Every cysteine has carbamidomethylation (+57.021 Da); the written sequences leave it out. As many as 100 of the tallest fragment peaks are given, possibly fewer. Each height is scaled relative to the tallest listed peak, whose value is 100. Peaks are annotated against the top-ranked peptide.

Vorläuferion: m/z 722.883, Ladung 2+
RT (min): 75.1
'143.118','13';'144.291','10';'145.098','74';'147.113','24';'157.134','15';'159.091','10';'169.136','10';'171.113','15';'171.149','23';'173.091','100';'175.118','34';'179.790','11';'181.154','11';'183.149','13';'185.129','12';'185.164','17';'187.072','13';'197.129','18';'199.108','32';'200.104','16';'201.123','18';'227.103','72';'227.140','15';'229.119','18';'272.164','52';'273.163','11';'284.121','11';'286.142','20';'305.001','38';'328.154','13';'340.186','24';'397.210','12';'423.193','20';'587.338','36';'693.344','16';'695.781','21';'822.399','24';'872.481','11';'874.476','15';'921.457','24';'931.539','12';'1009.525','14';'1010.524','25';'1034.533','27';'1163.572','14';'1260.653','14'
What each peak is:
175.118,y_1
693.344,y_5
822.399,y_6
921.457,y_7
1034.533,y_8
1163.572,y_9
1260.653,y_10
185.129,b_2
157.134,a_2
159.091,immonium W
Assignment: IAPEIVEFWQGR 99%
Modified residues: none
Molecular formula: C68H101N17O18
Explained intensity: 18%
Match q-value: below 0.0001
Order not shown by the fragments: I1-A2, F8-G11

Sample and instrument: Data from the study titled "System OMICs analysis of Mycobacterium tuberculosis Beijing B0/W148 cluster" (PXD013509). The sample was taken from Mycobacterium tuberculosis. Experimental condition: material: cells; medium: Middlebrook 7H9 with OADC; extract: whole-cell lysate, in-gel trypsin digest. Enzyme: trypsin. Instrument of acquisition: Q Exactive.